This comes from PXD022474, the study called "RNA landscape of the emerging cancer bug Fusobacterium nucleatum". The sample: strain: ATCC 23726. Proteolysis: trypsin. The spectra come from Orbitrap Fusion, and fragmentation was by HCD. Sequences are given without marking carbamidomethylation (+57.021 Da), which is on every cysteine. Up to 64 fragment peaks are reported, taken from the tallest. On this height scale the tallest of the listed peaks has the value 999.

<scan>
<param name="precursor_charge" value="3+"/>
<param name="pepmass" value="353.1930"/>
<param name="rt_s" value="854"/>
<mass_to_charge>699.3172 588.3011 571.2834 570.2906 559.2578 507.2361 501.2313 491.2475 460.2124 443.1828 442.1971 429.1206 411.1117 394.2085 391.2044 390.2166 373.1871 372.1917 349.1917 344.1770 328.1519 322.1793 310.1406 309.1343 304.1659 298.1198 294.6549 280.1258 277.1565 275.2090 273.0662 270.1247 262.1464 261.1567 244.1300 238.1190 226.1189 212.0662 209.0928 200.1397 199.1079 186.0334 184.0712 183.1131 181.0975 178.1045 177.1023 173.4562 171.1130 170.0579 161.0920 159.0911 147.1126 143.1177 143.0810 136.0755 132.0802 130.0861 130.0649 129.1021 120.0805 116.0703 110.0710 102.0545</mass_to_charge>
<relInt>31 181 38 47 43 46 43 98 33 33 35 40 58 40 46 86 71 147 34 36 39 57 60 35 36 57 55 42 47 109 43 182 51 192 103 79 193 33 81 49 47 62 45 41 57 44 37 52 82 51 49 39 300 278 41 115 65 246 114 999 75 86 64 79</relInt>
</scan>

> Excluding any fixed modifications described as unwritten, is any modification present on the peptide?
No, nothing to report.

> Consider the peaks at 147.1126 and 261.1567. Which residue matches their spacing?
Gap: 114.0441 | Match: asparagine (N) | Residue mass: 114.0429

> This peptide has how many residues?
9 residues.

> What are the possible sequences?
* NNLKPTENK 98%

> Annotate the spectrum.
y1 (147.1126), y2 (261.1567), y4 (491.2475), y5 (588.3011), y5²⁺ (294.6549), y1-H2O (129.1021), y1-NH3 (130.0861), y2-NH3 (244.1300), y3-H2O (372.1917), y5-H2O (570.2906), b2-NH3 (212.0662), int. PTE-H2O (310.1406), int. PTE (328.1519), int. PTEN (442.1971), imm E (102.0545)

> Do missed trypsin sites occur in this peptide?
No missed cleavages.

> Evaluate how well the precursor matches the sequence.
From the calculated m/z, 353.1927, an error of +0.8 ppm follows.

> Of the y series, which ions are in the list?
y1, y2, y4 and y5.

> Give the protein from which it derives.
Sodium/glutamate symporter (HMPREF3221_02187, A0A133NFU0), residues 188 to 196.